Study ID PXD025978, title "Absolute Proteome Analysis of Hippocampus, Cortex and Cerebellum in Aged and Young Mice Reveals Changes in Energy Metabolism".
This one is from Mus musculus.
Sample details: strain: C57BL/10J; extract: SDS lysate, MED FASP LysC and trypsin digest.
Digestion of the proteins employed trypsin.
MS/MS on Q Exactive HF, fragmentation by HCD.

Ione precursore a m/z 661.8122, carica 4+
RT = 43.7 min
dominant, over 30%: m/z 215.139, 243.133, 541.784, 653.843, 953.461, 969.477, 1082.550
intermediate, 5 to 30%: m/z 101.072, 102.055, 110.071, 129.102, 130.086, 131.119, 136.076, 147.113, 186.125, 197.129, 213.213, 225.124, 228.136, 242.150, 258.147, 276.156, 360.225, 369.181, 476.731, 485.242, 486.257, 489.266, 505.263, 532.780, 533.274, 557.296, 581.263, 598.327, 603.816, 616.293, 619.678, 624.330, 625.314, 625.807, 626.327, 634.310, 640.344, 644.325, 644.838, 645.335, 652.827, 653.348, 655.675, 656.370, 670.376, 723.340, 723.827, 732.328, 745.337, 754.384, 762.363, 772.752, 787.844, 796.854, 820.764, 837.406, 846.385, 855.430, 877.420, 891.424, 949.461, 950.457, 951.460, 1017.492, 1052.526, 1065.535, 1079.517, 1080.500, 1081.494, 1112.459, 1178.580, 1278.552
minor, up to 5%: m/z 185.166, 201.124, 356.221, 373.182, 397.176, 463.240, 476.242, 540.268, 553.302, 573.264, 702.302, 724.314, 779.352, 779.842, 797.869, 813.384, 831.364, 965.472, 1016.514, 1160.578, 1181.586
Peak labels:
Q immonium 101.072
E immonium 102.055
y1-H2O+ 129.102
y1-NH3+ 130.086
y1+ 147.113
b2+ 258.147
y2+ 276.156
int(IN[Ammonia-loss]GE) 397.176
b4+ 486.257
y4+ 505.263
b5-NH3+ 540.268
b5+ 557.296
y5-H2O+ 616.293
y5+ 634.310
b6-NH3+ 653.348
b6+ 670.376
y12-NH3++ 723.827
y12++ 732.328
y6-NH3+ 745.337
y6+ 762.363
y13-H2O++ 787.844
y13++ 796.854
y14++ 846.385
b16++ 877.420
b9+ 953.461
b10+ 1052.526
b11+ 1181.586
y10+ 1278.552
Assignment: KEDIAIN[Ammonia-loss]GEVEGKEEEEQETQEK (0.70)
Precursor neutral mass: 2643.220 Da